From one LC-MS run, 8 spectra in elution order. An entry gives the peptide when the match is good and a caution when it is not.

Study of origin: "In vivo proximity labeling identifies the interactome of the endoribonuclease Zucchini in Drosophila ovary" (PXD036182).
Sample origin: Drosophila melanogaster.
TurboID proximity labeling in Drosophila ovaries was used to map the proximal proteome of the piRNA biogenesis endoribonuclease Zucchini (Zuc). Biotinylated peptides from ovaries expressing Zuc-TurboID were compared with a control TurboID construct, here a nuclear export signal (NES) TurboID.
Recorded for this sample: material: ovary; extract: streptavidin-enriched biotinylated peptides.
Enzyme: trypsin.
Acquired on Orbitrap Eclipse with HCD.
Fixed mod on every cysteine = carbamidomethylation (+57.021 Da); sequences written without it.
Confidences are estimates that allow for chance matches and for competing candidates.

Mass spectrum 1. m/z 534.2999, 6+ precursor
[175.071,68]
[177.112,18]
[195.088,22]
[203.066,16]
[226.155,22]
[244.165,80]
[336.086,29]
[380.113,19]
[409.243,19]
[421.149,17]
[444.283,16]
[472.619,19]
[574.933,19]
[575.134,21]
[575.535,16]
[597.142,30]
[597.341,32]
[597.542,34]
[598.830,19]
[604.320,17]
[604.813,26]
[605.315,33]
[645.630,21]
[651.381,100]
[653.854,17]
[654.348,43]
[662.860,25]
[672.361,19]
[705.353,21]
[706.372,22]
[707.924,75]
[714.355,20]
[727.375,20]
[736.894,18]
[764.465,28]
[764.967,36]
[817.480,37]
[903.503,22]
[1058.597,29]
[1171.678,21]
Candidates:
* DSQGHVFATRLTNVFIIGKGNKPYISLPK, probability 90%
What each peak is:
- 175.071: a(2)
- 195.088: internal-GH
- 203.066: b(2)
- 226.155: y(2)-H2O
- 244.165: y(2)
- 409.243: y(7)²⁺
- 444.283: y(4)
- 651.381: y(12)²⁺
- 705.353: b(13)-H2O²⁺
- 707.924: y(13)²⁺
- 714.355: b(13)²⁺
- 764.465: y(14)²⁺
- 764.967: y(14)²⁺ M+1
- 817.480: y(7)
- 1171.678: y(21)-NH3²⁺

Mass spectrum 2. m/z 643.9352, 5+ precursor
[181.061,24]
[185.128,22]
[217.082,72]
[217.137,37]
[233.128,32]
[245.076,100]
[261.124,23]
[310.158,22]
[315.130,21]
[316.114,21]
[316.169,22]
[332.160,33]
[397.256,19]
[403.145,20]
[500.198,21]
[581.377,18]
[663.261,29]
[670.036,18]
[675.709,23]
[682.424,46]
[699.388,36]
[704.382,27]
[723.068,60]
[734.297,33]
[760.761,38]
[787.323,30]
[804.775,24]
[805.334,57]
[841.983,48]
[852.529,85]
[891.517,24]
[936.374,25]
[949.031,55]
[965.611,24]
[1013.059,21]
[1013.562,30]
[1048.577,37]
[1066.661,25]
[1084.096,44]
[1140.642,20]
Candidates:
* DEASPYAAMLAAQDVAEKCKTLGITALHIK, probability 99%
What each peak is:
- 185.128: internal-LA
- 217.082: a(2)
- 233.128: internal-PY-CO
- 245.076: b(2)
- 261.124: internal-PY
- 315.130: internal-AQD
- 316.114: b(3)
- 316.169: internal-AML
- 332.160: internal-PYA
- 397.256: y(3)
- 403.145: b(4)
- 500.198: b(5)
- 581.377: y(5)
- 663.261: b(6)
- 675.709: y(18)³⁺
- 682.424: y(6)
- 699.388: y(19)³⁺
- 723.068: y(20)³⁺
- 734.297: b(7)
- 760.761: y(21)³⁺
- 787.323: b(8)-H2O
- 805.334: b(8)
- 841.983: y(15)²⁺
- 852.529: y(8)
- 891.517: y(16)²⁺
- 936.374: b(9)
- 949.031: y(17)²⁺
- 965.611: y(9)
- 1013.059: y(18)²⁺
- 1013.562: y(18)²⁺ M+1
- 1048.577: y(19)²⁺
- 1066.661: y(10)
- 1084.096: y(20)²⁺
- 1140.642: y(21)²⁺

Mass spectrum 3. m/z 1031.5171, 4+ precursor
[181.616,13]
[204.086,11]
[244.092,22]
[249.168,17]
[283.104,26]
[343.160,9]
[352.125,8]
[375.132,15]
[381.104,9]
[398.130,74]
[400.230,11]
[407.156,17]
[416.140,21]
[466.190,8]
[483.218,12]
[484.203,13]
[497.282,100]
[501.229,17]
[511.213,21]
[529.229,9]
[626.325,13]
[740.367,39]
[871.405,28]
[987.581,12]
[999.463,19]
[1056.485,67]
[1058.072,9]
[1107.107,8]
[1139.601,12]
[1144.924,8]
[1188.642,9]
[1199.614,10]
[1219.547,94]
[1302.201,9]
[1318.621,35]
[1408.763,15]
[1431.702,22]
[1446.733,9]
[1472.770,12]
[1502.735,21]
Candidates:
* EGNDLYNEMIEGGVISLKDKTSKVALVYGQMNEPPGAR, probability 90%
What each peak is:
- 244.092: internal-NE
- 283.104: b(3)-H2O
- 343.160: internal-NDL
- 375.132: internal-NEM
- 398.130: b(4)-H2O
- 400.230: y(4)
- 407.156: internal-YNE
- 416.140: b(4)
- 497.282: y(5)
- 501.229: a(5)
- 511.213: b(5)-H2O
- 529.229: b(5)
- 626.325: y(6)
- 740.367: y(7)
- 871.405: y(8)
- 999.463: y(9)
- 1056.485: y(10)
- 1219.547: y(11)
- 1318.621: y(12)
- 1431.702: y(13)
- 1472.770: y(28)²⁺
- 1502.735: y(14)

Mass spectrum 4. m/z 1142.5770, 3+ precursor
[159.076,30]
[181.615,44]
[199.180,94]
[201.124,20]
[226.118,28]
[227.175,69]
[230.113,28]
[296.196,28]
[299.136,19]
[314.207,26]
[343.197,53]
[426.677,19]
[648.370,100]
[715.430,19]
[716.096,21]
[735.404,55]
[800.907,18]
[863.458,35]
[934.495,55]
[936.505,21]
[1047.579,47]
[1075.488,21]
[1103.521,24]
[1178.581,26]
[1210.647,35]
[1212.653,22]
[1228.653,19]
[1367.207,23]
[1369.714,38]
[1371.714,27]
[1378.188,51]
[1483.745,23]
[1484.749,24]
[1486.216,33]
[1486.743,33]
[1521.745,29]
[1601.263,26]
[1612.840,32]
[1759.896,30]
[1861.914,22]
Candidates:
* IISAASEGGANVFTVSYFKDSAYLAQSPQLYK, probability 90%
What each peak is:
- 159.076: internal-SA
- 199.180: a(2)
- 201.124: internal-IS
- 226.118: internal-PQ
- 227.175: b(2)
- 230.113: internal-SAA
- 296.196: b(3)-H2O
- 314.207: b(3)
- 343.197: internal-ISAA
- 648.370: y(5)
- 735.404: y(6)
- 863.458: y(7)
- 934.495: y(8)
- 1047.579: y(9)
- 1178.581: y(20)²⁺
- 1210.647: y(10)
- 1483.745: y(13)
- 1484.749: y(13) M+1
- 1486.743: b(16)-H2O

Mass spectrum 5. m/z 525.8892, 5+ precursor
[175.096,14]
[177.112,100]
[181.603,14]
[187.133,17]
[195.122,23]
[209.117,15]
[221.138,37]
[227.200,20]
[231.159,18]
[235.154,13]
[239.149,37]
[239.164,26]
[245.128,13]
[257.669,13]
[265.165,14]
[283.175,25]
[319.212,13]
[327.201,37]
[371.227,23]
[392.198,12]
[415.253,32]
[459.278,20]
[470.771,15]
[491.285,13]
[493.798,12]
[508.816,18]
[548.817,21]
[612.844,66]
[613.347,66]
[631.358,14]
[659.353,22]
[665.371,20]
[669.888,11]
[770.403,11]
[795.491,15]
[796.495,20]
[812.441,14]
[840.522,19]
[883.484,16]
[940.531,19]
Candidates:
* YNQILRIEEEIGAGVKFAGKSFR, probability 60%
What each peak is:
- 470.771: y(8)²⁺
- 548.817: y(10)²⁺
- 612.844: y(12)²⁺
- 613.347: y(12)²⁺ M+1
- 665.371: y(6)
- 812.441: y(7)
- 940.531: y(8)

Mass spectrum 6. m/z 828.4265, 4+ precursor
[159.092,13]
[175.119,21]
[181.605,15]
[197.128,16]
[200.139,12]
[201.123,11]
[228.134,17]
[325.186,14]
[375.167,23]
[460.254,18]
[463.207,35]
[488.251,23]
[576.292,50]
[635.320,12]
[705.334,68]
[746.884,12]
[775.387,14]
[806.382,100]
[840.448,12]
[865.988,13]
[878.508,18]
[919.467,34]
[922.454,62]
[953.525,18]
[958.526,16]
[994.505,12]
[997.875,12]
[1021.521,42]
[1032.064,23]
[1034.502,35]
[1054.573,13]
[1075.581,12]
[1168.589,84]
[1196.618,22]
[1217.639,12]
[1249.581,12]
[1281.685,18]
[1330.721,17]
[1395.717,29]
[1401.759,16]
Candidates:
* SPLAKEVDLTYIAKVTQGFSGADLTEICQR, probability 90%
What each peak is:
- 175.119: y(1)
- 200.139: internal-AK
- 201.123: internal-VT
- 463.207: y(3)
- 576.292: y(4)
- 705.334: y(5)
- 806.382: y(6)
- 840.448: b(8)
- 919.467: y(7)
- 953.525: b(9)
- 1054.573: b(10)
- 1196.618: b(23)²⁺
- 1217.639: b(11)
- 1249.581: y(11)
- 1330.721: b(12)
- 1401.759: b(13)

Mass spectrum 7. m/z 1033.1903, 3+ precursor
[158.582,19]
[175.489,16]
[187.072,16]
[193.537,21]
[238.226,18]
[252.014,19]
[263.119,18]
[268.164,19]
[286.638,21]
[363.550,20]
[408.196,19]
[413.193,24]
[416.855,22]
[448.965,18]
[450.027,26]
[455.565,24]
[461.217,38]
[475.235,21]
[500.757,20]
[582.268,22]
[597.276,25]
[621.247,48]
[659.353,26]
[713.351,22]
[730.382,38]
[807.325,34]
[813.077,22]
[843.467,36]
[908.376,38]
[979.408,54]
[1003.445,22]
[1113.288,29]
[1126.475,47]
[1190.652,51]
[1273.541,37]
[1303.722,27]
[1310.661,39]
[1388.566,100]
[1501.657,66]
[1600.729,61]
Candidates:
* ADLDGQLTKASGKLVVLDFFATWCGPCK, probability 90%
What each peak is:
- 187.072: b(2)
- 461.217: y(4)
- 621.247: y(5)
- 713.351: b(7)
- 807.325: y(6)
- 908.376: y(7)
- 979.408: y(8)
- 1126.475: y(9)
- 1273.541: y(10)
- 1310.661: b(24)-NH3²⁺
- 1388.566: y(11)
- 1501.657: y(12)
- 1600.729: y(13)

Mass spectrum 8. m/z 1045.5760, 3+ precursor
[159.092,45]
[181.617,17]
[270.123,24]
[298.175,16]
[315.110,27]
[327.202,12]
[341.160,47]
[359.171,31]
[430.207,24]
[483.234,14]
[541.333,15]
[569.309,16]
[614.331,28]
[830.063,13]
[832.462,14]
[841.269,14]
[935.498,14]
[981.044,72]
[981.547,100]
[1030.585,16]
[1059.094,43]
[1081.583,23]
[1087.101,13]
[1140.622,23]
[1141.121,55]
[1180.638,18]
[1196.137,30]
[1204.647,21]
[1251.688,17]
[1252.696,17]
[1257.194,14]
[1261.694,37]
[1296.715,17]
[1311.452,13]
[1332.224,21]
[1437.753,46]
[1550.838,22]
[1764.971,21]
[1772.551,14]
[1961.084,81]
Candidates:
* WTAIAALQYGVPVTLIGEAVFSRCLSALK, probability 99%
What each peak is:
- 159.092: W immonium
- 270.123: b(2)-H2O
- 298.175: internal-PVT
- 327.202: internal-AIAA
- 341.160: b(3)-H2O
- 359.171: b(3)
- 614.331: b(6)
- 832.462: y(15)²⁺
- 981.044: y(18)²⁺
- 981.547: y(18)²⁺ M+1
- 1030.585: y(19)²⁺
- 1059.094: y(20)²⁺
- 1081.583: y(9)
- 1140.622: y(21)²⁺
- 1141.121: y(21)²⁺ M+1
- 1180.638: y(10)
- 1196.137: y(22)-NH3²⁺
- 1204.647: y(22)²⁺
- 1251.688: y(11)
- 1252.696: y(23)-NH3²⁺
- 1296.715: y(24)²⁺
- 1332.224: y(25)²⁺
- 1437.753: y(13)
- 1550.838: y(14)
- 1764.971: y(16)
- 1961.084: y(18)